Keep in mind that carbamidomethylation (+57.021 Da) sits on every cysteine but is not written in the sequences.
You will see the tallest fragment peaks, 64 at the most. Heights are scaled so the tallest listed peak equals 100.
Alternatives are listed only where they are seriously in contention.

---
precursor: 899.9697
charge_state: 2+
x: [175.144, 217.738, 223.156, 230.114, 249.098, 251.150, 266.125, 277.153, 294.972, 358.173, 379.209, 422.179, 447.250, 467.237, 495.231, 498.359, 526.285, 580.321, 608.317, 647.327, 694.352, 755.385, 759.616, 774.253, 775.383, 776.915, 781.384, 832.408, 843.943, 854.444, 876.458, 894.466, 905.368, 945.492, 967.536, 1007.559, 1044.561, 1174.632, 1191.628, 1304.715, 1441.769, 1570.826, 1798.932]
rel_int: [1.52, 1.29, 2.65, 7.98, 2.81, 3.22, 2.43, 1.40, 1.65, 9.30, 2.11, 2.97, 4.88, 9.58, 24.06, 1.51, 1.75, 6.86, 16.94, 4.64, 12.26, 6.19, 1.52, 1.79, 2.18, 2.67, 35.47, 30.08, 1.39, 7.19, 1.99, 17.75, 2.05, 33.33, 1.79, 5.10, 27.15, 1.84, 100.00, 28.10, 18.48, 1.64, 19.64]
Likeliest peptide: TQQHIFVLGQGGFGGPR
Confidence in the match: very strong, 99%
Molecular formula: C81H123N25O22
Monoisotopic mass: 1797.9275 Da
Explained intensity: 76%
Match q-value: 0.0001
Protein: Peroxisomal multifunctional enzyme type 2 (LOC113504311, A0A7E5WQC5)
Taxon: Trichoplusia ni
Order taken from the database: T1-Q2, G11-R17
Marked peaks:
223.16,int. HI-CO
230.11,b2
251.15,int. HI
266.13,int. QH
358.17,b3
379.21,int. QHI
467.24,a4
495.23,b4
580.32,a5
608.32,b5
647.33,y7
755.39,b6
775.38,y8
832.41,y9
945.49,y10
967.54,b8
1044.56,y11
1191.63,y12
1304.72,y13
1441.77,y14
1798.93,prec

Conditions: The study covers Spodoptera frugiperda and Trichoplusia ni. Sample details: strain: High Five; material: cells; extract: tryptic peptides, high pH reversed-phase prefractionated; method: MaxQuant Andromeda peak list, HCD FTMS. The protein sample was treated with trypsin for digestion. These are deconvoluted peaks, so an ion of higher charge, the precursor included, can appear at its 1+ m/z.